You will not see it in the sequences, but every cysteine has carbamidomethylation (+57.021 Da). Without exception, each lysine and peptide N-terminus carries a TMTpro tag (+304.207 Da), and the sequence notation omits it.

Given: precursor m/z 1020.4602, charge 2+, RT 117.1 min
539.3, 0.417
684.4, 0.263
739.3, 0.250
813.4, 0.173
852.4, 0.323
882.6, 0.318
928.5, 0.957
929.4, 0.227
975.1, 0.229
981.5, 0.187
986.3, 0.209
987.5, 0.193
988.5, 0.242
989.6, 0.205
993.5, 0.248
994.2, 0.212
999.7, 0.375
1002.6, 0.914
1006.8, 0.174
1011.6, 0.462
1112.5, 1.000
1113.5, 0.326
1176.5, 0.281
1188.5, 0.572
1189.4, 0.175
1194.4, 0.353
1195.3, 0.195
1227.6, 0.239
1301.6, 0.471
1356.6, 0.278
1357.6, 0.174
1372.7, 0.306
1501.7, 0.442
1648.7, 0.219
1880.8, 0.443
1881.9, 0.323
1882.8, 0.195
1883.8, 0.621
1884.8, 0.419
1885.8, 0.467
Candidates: {"SYEEDMEIAEGCFR": 0.99}
Modifications: only the fixed ones
Elemental formula: C80[13C]7H131N19[15N]2O31S2
Calculated mass: 2038.8937 Da
Precursor mass error: +6.0 ppm
Bonds covered: 9 of 13
Source protein: RNA helicase aquarius (AQR, O60306)
Position in protein: 986-999
Protein's organism: Homo sapiens
Neutral mass: 2038.906 Da
Peak annotations: y4 = 539.3, b3 = 684.4, y6 = 739.3, b4 = 813.4, y7 = 852.4, b5 = 928.5, b5 isotope = 929.4, y8 = 981.5, parent-H2O^2 = 1011.6, y9 = 1112.5, y9 isotope = 1113.5, b7 = 1188.5, b7 isotope = 1189.4, y10 = 1227.6, b8 = 1301.6, y11 = 1356.6, y11 isotope = 1357.6, b9 = 1372.7, b10 = 1501.7, y13 = 1648.7

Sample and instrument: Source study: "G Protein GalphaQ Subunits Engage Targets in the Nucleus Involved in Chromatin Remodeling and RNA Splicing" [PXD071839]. The sample originates from Homo sapiens. Conditions of this sample: strain: HEK293A; material: cells; extract: streptavidin pulldown of biotinylated proteins; multiplexed conditions: Galphaq(Q209L)-TurboID, Galphaq(wild type)-TurboID, TurboID-CaaX control. Proteins were cut into peptides with trypsin. The instrument in this experiment was Orbitrap Fusion; ions were fragmented by CID. Expect fragment mass errors of up to 0.5 m/z.